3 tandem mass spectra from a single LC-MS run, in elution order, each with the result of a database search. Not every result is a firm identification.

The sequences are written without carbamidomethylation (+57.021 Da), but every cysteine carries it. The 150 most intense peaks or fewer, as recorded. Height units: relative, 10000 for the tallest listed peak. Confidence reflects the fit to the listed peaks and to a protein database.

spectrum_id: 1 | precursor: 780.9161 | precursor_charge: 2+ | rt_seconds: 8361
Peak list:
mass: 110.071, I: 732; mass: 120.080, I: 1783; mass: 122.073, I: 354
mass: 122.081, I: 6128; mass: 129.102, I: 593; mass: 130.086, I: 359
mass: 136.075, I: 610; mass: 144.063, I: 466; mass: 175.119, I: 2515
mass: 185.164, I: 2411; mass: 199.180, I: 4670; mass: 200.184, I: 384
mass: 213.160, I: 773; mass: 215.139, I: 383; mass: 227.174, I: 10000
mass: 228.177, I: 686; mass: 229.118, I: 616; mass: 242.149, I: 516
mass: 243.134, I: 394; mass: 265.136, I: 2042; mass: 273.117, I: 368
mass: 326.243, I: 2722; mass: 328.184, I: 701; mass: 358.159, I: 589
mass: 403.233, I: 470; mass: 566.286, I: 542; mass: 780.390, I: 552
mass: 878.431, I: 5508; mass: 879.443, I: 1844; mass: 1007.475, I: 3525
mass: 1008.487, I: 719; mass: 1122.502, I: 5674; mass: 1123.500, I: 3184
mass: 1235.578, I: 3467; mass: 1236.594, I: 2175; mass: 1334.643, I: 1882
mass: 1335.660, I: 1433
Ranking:
- VLILDEPTNYLDR [0.99]
Elemental formula: C70H113N17O23; Error: -1.2 ppm
Ions assigned:
136.075,Y immonium
175.119,y1
185.164,a2
199.180,int(LI-CO)
200.184,int(LI-CO) isotope
213.160,b2
227.174,int(LI)
228.177,int(LI) isotope
229.118,int(LD)
273.117,y2-NH3
326.243,b3
358.159,int(LDE)
403.233,y3
566.286,y4
878.431,y7
1007.475,y8
1008.487,y8 isotope
1122.502,y9
1123.500,y9 isotope
1235.578,y10

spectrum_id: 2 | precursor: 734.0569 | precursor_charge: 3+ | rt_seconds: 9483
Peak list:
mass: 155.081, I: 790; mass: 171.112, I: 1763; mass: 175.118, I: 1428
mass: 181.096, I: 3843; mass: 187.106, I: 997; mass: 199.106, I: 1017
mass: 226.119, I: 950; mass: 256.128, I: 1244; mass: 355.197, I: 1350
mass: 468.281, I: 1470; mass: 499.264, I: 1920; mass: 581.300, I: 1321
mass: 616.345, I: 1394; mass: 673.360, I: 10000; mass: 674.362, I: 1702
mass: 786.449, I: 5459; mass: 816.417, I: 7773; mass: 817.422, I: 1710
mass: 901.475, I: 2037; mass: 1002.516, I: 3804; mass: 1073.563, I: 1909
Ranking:
- IPSAVGYQPTLATDLGGLQE[+14.0157]R [0.35]
Ions assigned:
171.112,int(AV)
175.118,y1
181.096,int(PT-H2O)
199.106,int(PT)
226.119,int(QP)
256.128,int(PSA)
355.197,int(PSAV)
468.281,b5
616.345,y5
673.360,y6
674.362,y6 isotope
786.449,y7
816.417,b8
817.422,b8 isotope
901.475,y8
1002.516,y9
1073.563,y10

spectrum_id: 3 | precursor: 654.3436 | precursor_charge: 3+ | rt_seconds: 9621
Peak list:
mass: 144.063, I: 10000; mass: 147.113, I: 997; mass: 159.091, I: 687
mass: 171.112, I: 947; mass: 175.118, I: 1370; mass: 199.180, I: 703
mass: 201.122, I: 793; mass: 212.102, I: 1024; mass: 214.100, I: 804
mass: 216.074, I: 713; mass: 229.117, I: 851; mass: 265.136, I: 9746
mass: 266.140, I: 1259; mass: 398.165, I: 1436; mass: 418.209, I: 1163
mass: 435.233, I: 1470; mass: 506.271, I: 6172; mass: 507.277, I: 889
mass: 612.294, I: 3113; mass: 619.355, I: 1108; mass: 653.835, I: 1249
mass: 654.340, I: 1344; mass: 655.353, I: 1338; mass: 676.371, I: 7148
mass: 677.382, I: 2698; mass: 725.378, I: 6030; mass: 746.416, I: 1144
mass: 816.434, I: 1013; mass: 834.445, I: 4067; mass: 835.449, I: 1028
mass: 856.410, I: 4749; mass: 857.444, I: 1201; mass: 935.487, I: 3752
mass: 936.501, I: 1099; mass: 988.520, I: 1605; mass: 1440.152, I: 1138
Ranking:
- DPNATIIMLGTGTGIAP[+15.9949]FR [0.75]
Ions assigned:
171.112,int(LG)
175.118,y1
212.102,int(PN)
398.165,b4
418.209,y3-NH3
435.233,y3
506.271,y4
507.277,y4 isotope
612.294,b6
619.355,y5
654.340,parent^3
676.371,y6
725.378,b7
816.434,y8-H2O
834.445,y8
835.449,y8 isotope
856.410,b8
935.487,y9

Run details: Protein cleavage by trypsin. Instrument: Orbitrap Fusion.